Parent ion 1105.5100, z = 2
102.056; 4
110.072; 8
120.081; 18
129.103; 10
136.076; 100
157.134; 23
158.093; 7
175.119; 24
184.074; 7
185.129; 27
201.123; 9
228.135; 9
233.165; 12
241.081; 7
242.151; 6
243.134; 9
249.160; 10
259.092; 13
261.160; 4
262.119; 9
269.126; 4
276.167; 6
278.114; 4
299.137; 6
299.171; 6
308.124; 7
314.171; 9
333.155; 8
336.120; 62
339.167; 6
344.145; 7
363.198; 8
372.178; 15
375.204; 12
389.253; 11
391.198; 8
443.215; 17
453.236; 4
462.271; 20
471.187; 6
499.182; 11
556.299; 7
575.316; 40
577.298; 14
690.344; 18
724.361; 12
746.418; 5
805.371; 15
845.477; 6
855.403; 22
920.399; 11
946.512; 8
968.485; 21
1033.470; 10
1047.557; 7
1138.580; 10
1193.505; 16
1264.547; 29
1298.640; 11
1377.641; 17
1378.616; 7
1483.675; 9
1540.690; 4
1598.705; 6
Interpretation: ALEELNYLAC(+57.02)LDDDGELTR (prob. 90%)
Formula: C93H148N24O36S | Calculated monoisotopic mass: 2209.0209 Da | Precursor mass error: -7.0 ppm | Matched intensity: 54% | Bonds covered: 16 of 18 | Source protein: RNA helicase (NCU01612, Q1K557) | Protein's organism: Neurospora crassa | Precursor neutral mass: 2209.005 Da
Assigned peaks:
102.056; 4 Imm-E
110.072; 8 ?
120.081; 18 ?
129.103; 10 ?
136.076; 100 Imm-Y
157.134; 23 a2
158.093; 7 y1-NH3
175.119; 24 y1
184.074; 7 ?
185.129; 27 b2
201.123; 9 ?
228.135; 9 LN internal
233.165; 12 ?
241.081; 7 EE-H2O internal
242.151; 6 ?
243.134; 9 LE internal
249.160; 10 ?
259.092; 13 EE internal
261.160; 4 ?
262.119; 9 ?
269.126; 4 ?
276.167; 6 y2
278.114; 4 NY internal
299.137; 6 ?
299.171; 6 ?
308.124; 7 ?
314.171; 9 b3
333.155; 8 ?
336.120; 62 ?
339.167; 6 ?
344.145; 7 LDD internal
363.198; 8 ?
372.178; 15 LEE internal
375.204; 12 ?
389.253; 11 y3
391.198; 8 LNY internal
443.215; 17 b4
453.236; 4 ?
462.271; 20 ?
471.187; 6 ?
499.182; 11 ?
556.299; 7 b5
575.316; 40 y5
577.298; 14 ?
690.344; 18 y6
724.361; 12 ?
746.418; 5 ?
805.371; 15 y7
845.477; 6 ?
855.403; 22 ?
920.399; 11 y8
946.512; 8 ?
968.485; 21 ?
1033.470; 10 y9
1047.557; 7 ?
1138.580; 10 ?
1193.505; 16 y10
1264.547; 29 y11
1298.640; 11 ?
1377.641; 17 y12
1378.616; 7 ?
1483.675; 9 ?
1540.690; 4 y13
1598.705; 6 ?

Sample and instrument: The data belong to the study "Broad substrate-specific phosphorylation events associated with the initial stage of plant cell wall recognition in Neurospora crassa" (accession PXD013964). Sample organism: Neurospora crassa. The sample: strain: FGSC 2489; genotype: wild type; medium: Vogel's salts, pre-grown on 2% sucrose; treatment: D-galacturonic acid + L-rhamnose; dose: 1 mM each; time: 2 minute. Peptides were produced with trypsin as the protease. The peptides were measured on Q Exactive.